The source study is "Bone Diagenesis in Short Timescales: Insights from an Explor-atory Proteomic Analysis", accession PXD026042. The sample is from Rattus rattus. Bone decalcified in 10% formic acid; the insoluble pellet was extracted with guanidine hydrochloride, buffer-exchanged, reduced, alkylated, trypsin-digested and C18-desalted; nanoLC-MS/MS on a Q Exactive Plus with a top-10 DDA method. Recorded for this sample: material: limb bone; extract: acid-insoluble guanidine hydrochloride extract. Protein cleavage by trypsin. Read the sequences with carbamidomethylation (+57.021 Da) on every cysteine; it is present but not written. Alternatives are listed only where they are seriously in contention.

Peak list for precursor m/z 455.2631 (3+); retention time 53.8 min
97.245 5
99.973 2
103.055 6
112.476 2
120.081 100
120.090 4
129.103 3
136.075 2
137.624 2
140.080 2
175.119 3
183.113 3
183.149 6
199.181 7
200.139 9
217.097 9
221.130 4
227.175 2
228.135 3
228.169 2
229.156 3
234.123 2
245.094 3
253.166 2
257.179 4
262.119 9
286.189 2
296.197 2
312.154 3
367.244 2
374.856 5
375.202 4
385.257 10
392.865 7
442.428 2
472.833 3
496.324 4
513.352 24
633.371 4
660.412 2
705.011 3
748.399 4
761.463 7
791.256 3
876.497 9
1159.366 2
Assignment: FNLIDTFPLRK 99%
Mods: none
Cleavages seen: 6 of 10
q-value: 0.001
Peaks accounted for: 120.081 (imm F); 513.352 (y4); 876.497 (y7); 262.119 (b2); 200.139 (y3-NH3^2+); 761.463 (y6); 199.181 (internal-LI-CO); 257.179 (y4^2+); 496.324 (y4-NH3); 375.202 (b3); 228.135 (internal-NL); 245.094 (b2-NH3); 129.103 (y1-H2O); 227.175 (internal-LI); 660.412 (y5); 234.123 (a2); 286.189 (y2-NH3); 367.244 (internal-PLR)